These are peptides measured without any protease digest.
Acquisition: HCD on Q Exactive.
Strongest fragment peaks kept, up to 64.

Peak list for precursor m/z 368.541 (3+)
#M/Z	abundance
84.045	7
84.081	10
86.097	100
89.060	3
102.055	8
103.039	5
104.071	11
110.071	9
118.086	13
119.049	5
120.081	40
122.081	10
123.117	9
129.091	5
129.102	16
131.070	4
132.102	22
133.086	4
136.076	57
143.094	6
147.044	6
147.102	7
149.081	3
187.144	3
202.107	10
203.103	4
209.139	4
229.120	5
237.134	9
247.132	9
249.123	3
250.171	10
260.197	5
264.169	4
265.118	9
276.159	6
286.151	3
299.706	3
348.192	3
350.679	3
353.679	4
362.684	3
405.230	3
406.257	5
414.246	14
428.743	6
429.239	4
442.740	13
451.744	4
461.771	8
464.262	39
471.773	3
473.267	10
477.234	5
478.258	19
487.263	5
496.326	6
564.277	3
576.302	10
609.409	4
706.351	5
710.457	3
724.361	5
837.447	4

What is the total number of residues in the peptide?
The peptide is 9 residues long.

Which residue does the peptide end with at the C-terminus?
L/I, that is, leucine or isoleucine.

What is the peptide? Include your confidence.
YETTLHVKL
Confidence: near certain, 99%

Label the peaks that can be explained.
86.097,imm. L/I
136.076,imm. Y
132.102,y(1)
84.081,imm. K-NH3
265.118,a(2)
110.071,imm. H
102.055,imm. E
461.771,y(8)-H2O^2
84.045,imm. E-H2O
496.326,y(4)
260.197,y(2)
406.257,y(7)^2
609.409,y(5)
710.457,y(6)

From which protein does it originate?
Integrin alpha-4 (ITGA4, P13612), residues 671 to 679.

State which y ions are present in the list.
y1, y2, y4, y5, y6 and y7.